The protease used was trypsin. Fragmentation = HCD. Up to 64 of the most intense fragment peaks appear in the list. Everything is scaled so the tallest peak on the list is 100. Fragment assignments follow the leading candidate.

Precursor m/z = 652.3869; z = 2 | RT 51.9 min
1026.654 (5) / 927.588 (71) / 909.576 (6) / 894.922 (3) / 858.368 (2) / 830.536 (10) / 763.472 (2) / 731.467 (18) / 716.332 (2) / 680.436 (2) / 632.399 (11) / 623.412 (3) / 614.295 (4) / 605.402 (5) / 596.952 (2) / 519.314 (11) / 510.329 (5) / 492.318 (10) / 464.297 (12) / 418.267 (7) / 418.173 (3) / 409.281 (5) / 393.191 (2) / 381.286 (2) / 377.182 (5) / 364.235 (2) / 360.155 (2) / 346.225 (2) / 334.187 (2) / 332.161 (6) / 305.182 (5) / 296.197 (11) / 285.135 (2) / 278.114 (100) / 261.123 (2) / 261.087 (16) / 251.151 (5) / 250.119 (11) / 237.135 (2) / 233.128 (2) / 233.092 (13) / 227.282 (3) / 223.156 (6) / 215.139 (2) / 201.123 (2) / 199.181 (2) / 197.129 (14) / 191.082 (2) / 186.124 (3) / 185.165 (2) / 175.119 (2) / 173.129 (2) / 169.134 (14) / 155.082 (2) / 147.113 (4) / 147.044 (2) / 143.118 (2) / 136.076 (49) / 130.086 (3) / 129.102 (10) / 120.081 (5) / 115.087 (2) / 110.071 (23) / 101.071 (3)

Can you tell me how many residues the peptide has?
It has 12 residues.

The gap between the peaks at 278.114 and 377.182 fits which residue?
Observed difference: 99.068. Matching residue: valine (V). Residue mass: 99.068.

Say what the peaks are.
147.113 (y1 +K), 305.182 (y3 +GT), 418.267 (y4 +L), 519.314 (y5 +T), 632.399 (y6 +L), 731.467 (y7 +V), 830.536 (y8 +V), 927.588 (y9 +P), 464.297 (y9++), 1026.654 (y10 +V), 278.114 (b2 +YN), 377.182 (b3 +V), 129.102 (y1-H2O), 130.086 (y1-NH3), 909.576 (y9-H2O), 261.087 (b2-NH3), 360.155 (b3-NH3), 250.119 (a2), 169.134 (int(VP-CO)), 197.129 (int(VP)), 215.139 (int(LT)), 296.197 (int(VPV)), 409.281 (int(PVVL)), 510.329 (int(PVVLT)), 623.412 (int(PVVLTL)), 136.076 (immonium Y)

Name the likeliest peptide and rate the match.
YNVPVVLTLGTK
Match probability: 99%
Other possibilities: nothing close

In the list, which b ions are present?
b2 and b3.

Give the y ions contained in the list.
y1, y3, y4, y5, y6, y7, y8, y9 and y10.